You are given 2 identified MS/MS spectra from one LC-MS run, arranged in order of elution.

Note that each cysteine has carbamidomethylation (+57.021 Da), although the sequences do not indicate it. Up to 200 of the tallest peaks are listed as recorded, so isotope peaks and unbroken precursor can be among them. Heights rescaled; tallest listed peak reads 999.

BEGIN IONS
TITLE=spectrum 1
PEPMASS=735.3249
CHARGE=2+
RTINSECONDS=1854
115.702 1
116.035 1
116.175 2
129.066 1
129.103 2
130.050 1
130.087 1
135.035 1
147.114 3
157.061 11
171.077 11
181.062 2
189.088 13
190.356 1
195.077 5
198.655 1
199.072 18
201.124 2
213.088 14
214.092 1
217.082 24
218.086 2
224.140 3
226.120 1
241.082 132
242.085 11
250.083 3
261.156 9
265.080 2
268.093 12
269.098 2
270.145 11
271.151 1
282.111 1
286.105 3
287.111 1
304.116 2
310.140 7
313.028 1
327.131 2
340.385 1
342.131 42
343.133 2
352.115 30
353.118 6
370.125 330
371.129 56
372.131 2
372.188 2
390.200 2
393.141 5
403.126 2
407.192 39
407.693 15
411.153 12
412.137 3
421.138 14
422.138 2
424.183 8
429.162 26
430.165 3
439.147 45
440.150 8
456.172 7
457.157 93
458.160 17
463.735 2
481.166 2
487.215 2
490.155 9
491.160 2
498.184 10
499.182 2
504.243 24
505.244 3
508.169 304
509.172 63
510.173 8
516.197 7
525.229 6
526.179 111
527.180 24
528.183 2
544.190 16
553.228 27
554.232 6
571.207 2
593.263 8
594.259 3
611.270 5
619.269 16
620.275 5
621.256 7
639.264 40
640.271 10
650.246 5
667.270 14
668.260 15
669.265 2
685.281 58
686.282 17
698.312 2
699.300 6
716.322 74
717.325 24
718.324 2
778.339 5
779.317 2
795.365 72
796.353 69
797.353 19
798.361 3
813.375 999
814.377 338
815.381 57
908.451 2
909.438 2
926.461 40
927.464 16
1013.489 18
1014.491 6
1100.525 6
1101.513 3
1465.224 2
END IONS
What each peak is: 147.114: y(1) +K, 261.156: y(2) +N, 390.200: y(3) +E, 504.243: y(4) +N, 619.269: y(5) +D, 716.322: y(6) +P, 813.375: y(7) +P, 407.192: y(7)(2+), 926.461: y(8) +L, 463.735: y(8)(2+), 1013.489: y(9) +S, 1100.525: y(10) +S, 241.082: b(2) +(-17.03)-QE, 370.125: b(3) +E, 457.157: b(4) +S, 544.190: b(5) +S, 129.103: y(1)-H2O, 130.087: y(1)-NH3, 372.188: y(3)-H2O, 487.215: y(4)-NH3, 698.312: y(6)-H2O, 699.300: y(6)-NH3, 795.365: y(7)-H2O, 796.353: y(7)-NH3, 908.451: y(8)-H2O, 909.438: y(8)-NH3, 352.115: b(3)-H2O, 439.147: b(4)-H2O, 526.179: b(5)-H2O, 639.264: b(6)-H2O, 213.088: a(2), 342.131: a(3), 429.162: a(4), 516.197: a(5), 189.088: int. ES-CO, 199.072: int. ES-H2O, 201.124: int. SL, 217.082: int. ES, 286.105: int. ESS-H2O, 304.116: int. ESS, 310.140: int. PPD, 327.131: int. PDN, 424.183: int. PPDN, 456.172: int. PDNE, 553.228: int. PPDNE, 667.270: int. PPDNEN, 214.092: a(2) 13C, 218.086: int. ES 13C, 242.085: b(2) 13C, 343.133: a(3) 13C, 353.118: b(3)-H2O 13C, 371.129: b(3) 13C, 372.131: b(3) 13C2, 407.693: y(7)(2+) 13C, 430.165: a(4) 13C, 440.150: b(4)-H2O 13C, 458.160: b(4) 13C, 505.244: y(4) 13C, 527.180: b(5)-H2O 13C, 528.183: b(5)-H2O 13C2, 554.232: int. PPDNE 13C, 620.275: y(5) 13C, 640.271: b(6)-H2O 13C, 717.325: y(6) 13C, 718.324: y(6) 13C2, 797.353: y(7)-NH3 13C, 798.361: y(7)-NH3 13C2, 814.377: y(7) 13C, 815.381: y(7) 13C2, 927.464: y(8) 13C, 1014.491: y(9) 13C
Best candidate: (-17.03)-QEESSLPPDNENK
Estimated confidence: 0.99
Molecular formula: C60H92N16O27
Calculated monoisotopic mass: 1468.6318 Da
Neutral mass: 1468.635 Da
Order not shown by the fragments: Q1-E2

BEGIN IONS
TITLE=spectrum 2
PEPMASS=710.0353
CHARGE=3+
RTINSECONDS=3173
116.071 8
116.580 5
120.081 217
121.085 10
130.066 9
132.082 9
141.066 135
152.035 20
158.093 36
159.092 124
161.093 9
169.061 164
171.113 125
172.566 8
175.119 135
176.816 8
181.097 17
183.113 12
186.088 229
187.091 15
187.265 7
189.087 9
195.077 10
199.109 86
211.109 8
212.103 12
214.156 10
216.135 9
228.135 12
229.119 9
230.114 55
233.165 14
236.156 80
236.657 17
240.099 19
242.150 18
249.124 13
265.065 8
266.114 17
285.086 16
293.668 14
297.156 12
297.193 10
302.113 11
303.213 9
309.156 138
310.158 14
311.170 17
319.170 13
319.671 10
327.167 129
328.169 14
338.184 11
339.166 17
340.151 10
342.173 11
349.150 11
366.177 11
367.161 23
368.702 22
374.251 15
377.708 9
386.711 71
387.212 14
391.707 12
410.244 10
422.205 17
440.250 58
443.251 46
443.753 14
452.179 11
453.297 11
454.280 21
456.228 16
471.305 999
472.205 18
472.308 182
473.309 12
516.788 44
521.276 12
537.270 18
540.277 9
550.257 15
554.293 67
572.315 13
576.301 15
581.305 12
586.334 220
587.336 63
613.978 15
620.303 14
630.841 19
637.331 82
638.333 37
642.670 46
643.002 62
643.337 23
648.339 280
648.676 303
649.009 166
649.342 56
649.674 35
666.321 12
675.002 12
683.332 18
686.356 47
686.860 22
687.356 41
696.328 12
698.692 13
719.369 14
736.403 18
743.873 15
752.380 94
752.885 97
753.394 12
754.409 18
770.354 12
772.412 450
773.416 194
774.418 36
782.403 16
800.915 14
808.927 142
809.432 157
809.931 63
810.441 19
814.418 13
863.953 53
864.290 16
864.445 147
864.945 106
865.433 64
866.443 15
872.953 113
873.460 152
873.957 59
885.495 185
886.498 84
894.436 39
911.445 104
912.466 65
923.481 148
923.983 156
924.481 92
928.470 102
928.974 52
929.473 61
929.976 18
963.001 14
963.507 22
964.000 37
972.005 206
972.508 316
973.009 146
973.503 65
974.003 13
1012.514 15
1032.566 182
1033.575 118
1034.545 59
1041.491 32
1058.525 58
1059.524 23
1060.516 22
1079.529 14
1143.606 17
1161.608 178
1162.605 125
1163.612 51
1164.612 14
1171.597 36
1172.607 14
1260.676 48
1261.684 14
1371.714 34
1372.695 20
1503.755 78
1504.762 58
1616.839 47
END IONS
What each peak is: 175.119: y(1) +R, 303.213: y(2) +K, 374.251: y(3) +A, 471.305: y(4) +P, 236.156: y(4)(2+), 586.334: y(5) +D, 293.668: y(5)(2+), 772.412: y(6) +W, 386.711: y(6)(2+), 885.495: y(7) +L, 443.251: y(7)(2+), 1032.566: y(8) +F, 516.788: y(8)(2+), 1161.608: y(9) +E, 581.305: y(9)(2+), 1260.676: y(10) +V, 630.841: y(10)(2+), 683.332: b(6), 158.093: y(1)-NH3, 453.297: y(4)-H2O, 454.280: y(4)-NH3, 754.409: y(6)-H2O, 377.708: y(6)-H2O(2+), 1143.606: y(9)-H2O, 240.099: b(2)-H2O, 116.071: a(1), 230.114: a(2), 327.167: a(3), 171.113: int. AV, 186.088: int. NA, 211.109: int. VE-H2O, 212.103: int. NP, 214.156: int. QL-CO, 228.135: int. LN, 229.119: int. VE, 242.150: int. QL, 297.193: int. PAK, 302.113: int. WD, 540.277: int. PSQLN, 120.081: immonium F, 159.092: immonium W, 121.085: immonium F 13C, 187.091: int. NA 13C, 236.657: y(4)(2+) 13C, 328.169: a(3) 13C, 387.212: y(6)(2+) 13C, 443.753: y(7)(2+) 13C, 472.308: y(4) 13C, 473.309: y(4) 13C2, 587.336: y(5) 13C, 773.416: y(6) 13C, 774.418: y(6) 13C2, 886.498: y(7) 13C, 1033.575: y(8) 13C, 1162.605: y(9) 13C, 1163.612: y(9) 13C2, 1164.612: y(9) 13C3, 1261.684: y(10) 13C
Best candidate: (+42.01)-TNPSQLNAVEFLWDPAKR
Estimated confidence: 0.99
Molecular formula: C96H146N26O29
Calculated monoisotopic mass: 2127.0749 Da
Neutral mass: 2127.084 Da
Order not shown by the fragments: T1-L6, N7-A8

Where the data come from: Sample organism: Homo sapiens. Enzymatic digestion was performed using trypsin. The method of fragmentation was HCD.